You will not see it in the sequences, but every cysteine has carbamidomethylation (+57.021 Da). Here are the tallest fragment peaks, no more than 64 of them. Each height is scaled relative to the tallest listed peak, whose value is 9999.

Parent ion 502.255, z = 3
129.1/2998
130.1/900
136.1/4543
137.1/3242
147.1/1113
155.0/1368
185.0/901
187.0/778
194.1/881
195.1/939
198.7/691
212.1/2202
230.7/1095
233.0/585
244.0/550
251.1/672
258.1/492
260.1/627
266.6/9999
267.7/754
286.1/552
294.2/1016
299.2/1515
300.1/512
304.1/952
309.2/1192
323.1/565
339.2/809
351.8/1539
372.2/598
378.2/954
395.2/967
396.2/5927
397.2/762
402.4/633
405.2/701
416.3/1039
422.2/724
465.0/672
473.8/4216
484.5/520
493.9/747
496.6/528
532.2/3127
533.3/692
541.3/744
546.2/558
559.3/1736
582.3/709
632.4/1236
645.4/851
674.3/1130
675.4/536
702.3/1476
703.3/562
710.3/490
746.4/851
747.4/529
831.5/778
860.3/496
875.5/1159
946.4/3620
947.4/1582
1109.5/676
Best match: HR(+10)LDLGEDYPSGK(+8), probability 99%
PTMs: a heavy SILAC label on R2 and a heavy SILAC label on K13
Explained intensity: 66%
From protein: ATP-dependent RNA helicase DHX15 (DHX15, O43143)
Residues the ladder does not order: H1-R2, L3-D4
Fragment matches:
129.1/2998 [unknown]
130.1/900 [unknown]
136.1/4543 [imm Y]
137.1/3242 [unknown]
147.1/1113 [unknown]
155.0/1368 [y1]
185.0/901 [unknown]
187.0/778 [unknown]
194.1/881 [y2-H2O]
195.1/939 [y2-NH3]
198.7/691 [y4^2]
212.1/2202 [y2]
230.7/1095 [unknown]
233.0/585 [unknown]
244.0/550 [unknown]
251.1/672 [unknown]
258.1/492 [unknown]
260.1/627 [unknown]
266.6/9999 [b4^2]
267.7/754 [unknown]
286.1/552 [b2-H2O]
294.2/1016 [unknown]
299.2/1515 [y3]
300.1/512 [unknown]
304.1/952 [b2]
309.2/1192 [unknown]
323.1/565 [b5^2]
339.2/809 [unknown]
351.8/1539 [b6^2]
372.2/598 [unknown]
378.2/954 [y4-H2O]
395.2/967 [unknown]
396.2/5927 [y4]
397.2/762 [y4 iso1]
402.4/633 [unknown]
405.2/701 [unknown]
416.3/1039 [b7^2]
422.2/724 [unknown]
465.0/672 [unknown]
473.8/4216 [b8^2]
484.5/520 [unknown]
493.9/747 [unknown]
496.6/528 [unknown]
532.2/3127 [b4]
533.3/692 [b4 iso1]
541.3/744 [y5-H2O]
546.2/558 [b9-H2O^2]
559.3/1736 [y5]
582.3/709 [unknown]
632.4/1236 [unknown]
645.4/851 [b5]
674.3/1130 [y6]
675.4/536 [unknown]
702.3/1476 [b6]
703.3/562 [b6 iso1]
710.3/490 [unknown]
746.4/851 [unknown]
747.4/529 [unknown]
831.5/778 [b7]
860.3/496 [y8]
875.5/1159 [unknown]
946.4/3620 [b8]
947.4/1582 [b8 iso1]
1109.5/676 [b9]

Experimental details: Sample from Homo sapiens. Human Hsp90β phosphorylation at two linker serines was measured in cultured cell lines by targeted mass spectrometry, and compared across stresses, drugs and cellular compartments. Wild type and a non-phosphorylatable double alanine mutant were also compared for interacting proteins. Which instrument? Orbitrap Fusion. Low-resolution MS/MS; allow 0.5 m/z on fragment masses.